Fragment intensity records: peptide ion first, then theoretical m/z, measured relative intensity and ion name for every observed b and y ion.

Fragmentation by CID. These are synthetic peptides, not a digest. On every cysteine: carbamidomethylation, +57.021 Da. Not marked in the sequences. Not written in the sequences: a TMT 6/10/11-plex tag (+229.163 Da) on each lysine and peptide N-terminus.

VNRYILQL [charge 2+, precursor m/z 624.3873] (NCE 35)
260.160 3 y2
329.239 4 b1
373.245 3 y3
381.727 4 b4 2+
438.269 11 b5 2+
443.282 2 b2
460.272 1 y7 2+
486.329 2 y4
494.811 20 b6 2+
558.840 100 b7 2+
599.383 3 b3
762.446 1 b4
805.493 1 y6
875.530 7 b5
919.536 8 y7
988.614 12 b6

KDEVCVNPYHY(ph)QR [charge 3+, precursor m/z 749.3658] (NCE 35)
273.607 7 y3 2+
294.218 4 b1 2+
303.178 6 y2
342.137 7 y4 2+
351.731 76 b2 2+
416.252 34 b3 2+
423.668 7 y5 2+
465.787 22 b4 2+
472.195 26 y6 2+
529.216 23 y7 2+
546.207 89 y3
578.750 11 y8 2+
587.428 20 b1
595.336 46 b6 2+
652.358 100 b7 2+
658.766 23 y9 2+
683.266 44 y4
700.884 63 b8 2+
702.455 50 b2
708.300 75 y10 2+
772.821 5 y11 2+
782.416 20 b9 2+
830.335 4 y12 2+
831.498 9 b3
846.329 15 y5
850.945 11 b10 2+
930.566 17 b4
943.382 75 y6
972.460 7 b11 2+
1036.489 23 b12 2+
1057.425 15 y7
1090.597 7 b5
1156.494 11 y8
1189.665 8 b6
1303.708 10 b7
1316.524 4 y9
1415.593 3 y10
1544.635 3 y11

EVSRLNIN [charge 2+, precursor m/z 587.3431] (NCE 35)
351.211 12 b4 2+
359.213 14 b1
360.188 2 y3
407.753 4 b5 2+
458.281 12 b2
464.774 58 b6 2+
473.272 36 y4
521.316 100 b7 2+
545.313 8 b3
629.373 8 y5
701.414 4 b4
716.405 6 y6
815.473 14 y7
928.541 8 b6

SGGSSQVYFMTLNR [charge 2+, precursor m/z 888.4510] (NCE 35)
289.162 6 y2
317.202 11 b1
374.224 6 b2
402.246 7 y3
431.245 9 b3
472.737 2 y7 2+
503.294 12 y4
518.277 12 b4
586.300 1 y9 2+
605.309 13 b5
634.334 22 y5
673.332 6 y11 2+
730.354 2 y13 2+
733.368 76 b6
781.403 31 y6
832.436 100 b7
944.466 67 y7
995.500 81 b8
1043.534 23 y8
1142.568 61 b9
1171.593 20 y9
1258.625 22 y10
1273.608 27 b10
1345.657 10 y11
1374.656 17 b11
1402.678 11 y12
1459.700 38 y13
1487.740 6 b12
1601.783 26 b13

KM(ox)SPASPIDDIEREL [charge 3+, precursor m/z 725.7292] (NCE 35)
411.251 11 b3 2+
417.246 22 y3
495.296 22 b5 2+
538.812 44 b6 2+
550.285 11 y9 2+
587.428 11 b1
593.801 33 y10 2+
643.881 56 b8 2+
659.372 89 y5
677.846 22 y12 2+
701.394 78 b9 2+
758.908 100 b10 2+
774.399 56 y6
815.450 11 b11 2+
821.496 11 b3
879.971 22 b12 2+
889.426 22 y7
1002.510 11 y8
1099.563 33 y9

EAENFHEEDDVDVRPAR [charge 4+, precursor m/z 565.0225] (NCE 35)
175.119 1 y1
299.693 100 y5 2+
343.209 7 y3
406.741 15 y7 2+
464.254 3 y8 2+
479.895 8 y12 3+
521.767 2 y9 2+
528.918 1 y13 3+
543.756 7 b7 2+
559.292 1 b3
586.289 5 y10 2+
598.378 1 y5
608.278 4 b8 2+
650.810 7 y11 2+
665.791 4 b9 2+
673.335 4 b4
694.990 1 b16 3+
719.339 4 y12 2+
723.305 15 b10 2+
772.839 4 b11 2+
820.404 6 b5
830.352 45 b12 2+
957.463 2 b6